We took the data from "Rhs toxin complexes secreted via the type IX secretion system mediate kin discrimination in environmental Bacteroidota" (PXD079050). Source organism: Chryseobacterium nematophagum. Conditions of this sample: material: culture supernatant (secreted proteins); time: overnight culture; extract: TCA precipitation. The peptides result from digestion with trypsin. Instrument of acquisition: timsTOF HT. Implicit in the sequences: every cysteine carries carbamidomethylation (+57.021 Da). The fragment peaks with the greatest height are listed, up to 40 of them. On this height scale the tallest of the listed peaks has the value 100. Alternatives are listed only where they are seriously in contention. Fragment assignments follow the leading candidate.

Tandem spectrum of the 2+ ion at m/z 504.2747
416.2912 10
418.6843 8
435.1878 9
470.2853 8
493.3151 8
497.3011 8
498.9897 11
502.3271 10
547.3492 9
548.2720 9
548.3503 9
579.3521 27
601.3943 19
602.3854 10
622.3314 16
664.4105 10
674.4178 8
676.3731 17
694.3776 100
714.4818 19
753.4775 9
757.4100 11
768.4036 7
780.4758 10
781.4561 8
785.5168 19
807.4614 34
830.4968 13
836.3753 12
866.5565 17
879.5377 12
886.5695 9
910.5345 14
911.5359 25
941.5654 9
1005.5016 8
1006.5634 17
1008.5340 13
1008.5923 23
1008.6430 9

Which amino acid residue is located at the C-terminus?
K (lysine).

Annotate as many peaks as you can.
416.29: y4+; 579.35: y5+; 694.38: y6+; 807.46: y7+; 676.37: y6-H2O+; 435.19: DYGV internal

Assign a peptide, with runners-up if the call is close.
EAIDYGVIK
Estimated confidence: 98%
Runners-up: none close

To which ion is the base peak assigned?
At m/z 694.3776 the ion is y6+, which denotes the last 6 residues (DYGVIK), charge 1+.

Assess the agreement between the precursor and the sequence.
That is an error of +1.3 ppm, since the calculated m/z is 504.2740.